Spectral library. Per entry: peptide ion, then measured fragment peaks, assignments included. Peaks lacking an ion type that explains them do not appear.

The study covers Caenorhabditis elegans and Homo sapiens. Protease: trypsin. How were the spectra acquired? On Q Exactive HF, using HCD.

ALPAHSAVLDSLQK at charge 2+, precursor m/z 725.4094
add_peak(101.072, 20) Imm-Q
add_peak(110.072, 71) Imm-H
add_peak(129.103, 48) y(1)-H2O
add_peak(130.087, 26) y(1)-NH3
add_peak(131.081, 10) SA-CO internal
add_peak(141.102, 13) PA-CO internal
add_peak(143.118, 10) AV-CO internal
add_peak(147.113, 44) y(1)
add_peak(157.134, 54) a(2)
add_peak(159.077, 11) SA internal
add_peak(169.097, 22) PA internal
add_peak(171.113, 9) AV internal
add_peak(185.129, 19) b(2)
add_peak(201.123, 8) SL internal
add_peak(209.104, 12) AH internal
add_peak(225.100, 15) HS internal
add_peak(257.161, 25) y(2)-H2O
add_peak(258.145, 46) y(2)-NH3
add_peak(275.171, 32) y(2)
add_peak(282.181, 15) b(3)
add_peak(306.156, 26) PAH internal
add_peak(388.256, 9) y(3)
add_peak(393.188, 12) PAHS internal
add_peak(462.286, 8) a(5)
add_peak(464.223, 15) PAHSA internal
add_peak(475.289, 34) y(4)
add_peak(490.276, 9) b(5)
add_peak(540.298, 34) y(10)-H2O++
add_peak(549.302, 78) y(10)++
add_peak(563.294, 18) PAHSAV internal
add_peak(584.822, 11) y(11)++
add_peak(590.313, 17) y(5)
add_peak(624.342, 26) y(12)-H2O++
add_peak(633.348, 100) y(12)++
add_peak(703.402, 20) y(6)
add_peak(747.425, 10) b(8)
add_peak(802.471, 15) y(7)
add_peak(873.506, 29) y(8)
add_peak(960.539, 60) y(9)
add_peak(1097.600, 24) y(10)
add_peak(1168.629, 10) y(11)
add_peak(1265.678, 20) y(12)
Confidence: 0.99

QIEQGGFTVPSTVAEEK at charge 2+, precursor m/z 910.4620
add_peak(129.102, 14) y(1)-H2O
add_peak(130.087, 14) y(1)-NH3
add_peak(147.113, 21) y(1)
add_peak(169.134, 9) VP-CO internal
add_peak(185.092, 7) PS internal
add_peak(197.129, 31) VP internal
add_peak(201.123, 9) TV internal
add_peak(214.156, 43) a(2)
add_peak(224.139, 9) b(2)-H2O
add_peak(225.124, 16) b(2)-NH3
add_peak(240.097, 15) EQ-H2O internal
add_peak(242.150, 38) b(2)
add_peak(258.109, 16) EQ internal
add_peak(258.141, 9) y(2)-H2O
add_peak(268.129, 10) PST-H2O internal
add_peak(276.155, 15) y(2)
add_peak(286.140, 8) PST internal
add_peak(353.182, 14) b(3)-H2O
add_peak(371.192, 22) b(3)
add_peak(476.234, 25) y(4)
add_peak(539.245, 14) b(5)-NH3
add_peak(575.303, 7) y(5)
add_peak(585.286, 9) PSTVAE internal
add_peak(596.269, 7) b(6)-NH3
add_peak(842.426, 8) y(8)-H2O
add_peak(843.402, 10) b(8)-H2O
add_peak(860.436, 100) y(8)
add_peak(901.453, 8) p-H2O++
add_peak(959.504, 19) y(9)
add_peak(1060.548, 16) y(10)
add_peak(1264.650, 10) y(12)
add_peak(1321.663, 14) y(13)
add_peak(1322.656, 15) y(13) iso1
Confidence: 0.99

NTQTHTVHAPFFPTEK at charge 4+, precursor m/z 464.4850
add_peak(129.103, 68) y(1)-H2O
add_peak(130.086, 54) y(1)-NH3
add_peak(147.113, 100) y(1)
add_peak(216.098, 11) b(2)
add_peak(237.632, 23) y(4)++
add_peak(258.144, 22) y(2)-H2O
add_peak(276.155, 20) y(2)
add_peak(328.151, 10) PTE internal
add_peak(377.203, 31) y(3)
add_peak(433.227, 11) y(7)++
add_peak(451.711, 15) b(8)-NH3++
add_peak(456.248, 20) y(4)-H2O
add_peak(460.221, 11) b(8)++
add_peak(474.256, 69) y(4)
add_peak(487.231, 10) b(9)-NH3++
add_peak(621.323, 17) y(5)
add_peak(865.443, 10) y(7)
Confidence: 0.99